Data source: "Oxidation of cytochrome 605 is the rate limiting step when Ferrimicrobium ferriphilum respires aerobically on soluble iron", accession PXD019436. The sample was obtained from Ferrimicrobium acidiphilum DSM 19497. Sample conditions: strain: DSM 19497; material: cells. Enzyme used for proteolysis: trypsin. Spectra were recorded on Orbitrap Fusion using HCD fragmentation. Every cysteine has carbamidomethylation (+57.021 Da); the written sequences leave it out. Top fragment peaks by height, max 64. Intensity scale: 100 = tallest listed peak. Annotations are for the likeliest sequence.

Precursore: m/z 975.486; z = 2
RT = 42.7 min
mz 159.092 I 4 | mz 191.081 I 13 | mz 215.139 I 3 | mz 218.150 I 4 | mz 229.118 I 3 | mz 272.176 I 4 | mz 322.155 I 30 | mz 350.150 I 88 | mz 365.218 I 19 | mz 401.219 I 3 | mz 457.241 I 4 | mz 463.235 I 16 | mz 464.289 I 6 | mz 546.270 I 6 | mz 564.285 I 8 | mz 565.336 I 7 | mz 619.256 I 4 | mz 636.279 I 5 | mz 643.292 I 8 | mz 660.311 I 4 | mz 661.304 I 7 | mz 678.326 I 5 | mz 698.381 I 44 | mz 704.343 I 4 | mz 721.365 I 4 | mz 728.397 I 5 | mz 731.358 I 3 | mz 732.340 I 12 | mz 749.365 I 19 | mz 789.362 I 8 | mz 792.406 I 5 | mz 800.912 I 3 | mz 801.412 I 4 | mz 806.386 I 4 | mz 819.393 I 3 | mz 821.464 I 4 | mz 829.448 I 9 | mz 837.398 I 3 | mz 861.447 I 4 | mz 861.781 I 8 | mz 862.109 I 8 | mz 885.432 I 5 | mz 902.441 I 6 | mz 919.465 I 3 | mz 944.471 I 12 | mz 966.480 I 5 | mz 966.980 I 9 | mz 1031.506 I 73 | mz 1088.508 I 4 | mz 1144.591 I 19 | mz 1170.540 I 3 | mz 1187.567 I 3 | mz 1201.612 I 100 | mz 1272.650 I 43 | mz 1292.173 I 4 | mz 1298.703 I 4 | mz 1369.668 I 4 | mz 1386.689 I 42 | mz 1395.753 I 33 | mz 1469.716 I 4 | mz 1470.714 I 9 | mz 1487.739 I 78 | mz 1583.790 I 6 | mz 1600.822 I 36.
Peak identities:
- 1201.612: y11
- 350.150: b2
- 1487.739: y14
- 1031.506: y9
- 1272.650: y12
- 1386.689: y13
- 1600.822: y15
- 322.155: a2
- 365.218: y3
- 1144.591: y10
- 749.365: b6
- 463.235: b3
- 944.471: y8
- 732.340: b6-17
- 829.448: y7
- 966.980: parent-17^2+
- 1470.714: y14-17
- 789.362: b7-17
- 564.285: b4
- 661.304: b5-17
- 565.336: y5
- 546.270: b4-18
- 1583.790: y15-17
- 902.441: b8-17
- 464.289: y4
- 728.397: y6
- 966.480: parent-18^2+
- 678.326: b5
- 792.406: y15-17^2+
- 159.092: imm. W
- 721.365: a6
- 218.150: y2
- 1469.716: y14-18
- 806.386: b7
- 1369.668: y13-17
- 660.311: b5-18
- 801.412: y15^2+ iso1
- 401.219: internal WIT
- 215.139: internal IT
- 731.358: b6-18
- 919.465: b8
- 800.912: y15^2+
Match: YWITNAGISDTYTVFAK
Confidence: 0.99
Theoretical neutral mass: 1948.9571 Da
Cleavages seen: 14 of 16
Species: Ferrimicrobium acidiphilum
Observed mass: 1948.957 Da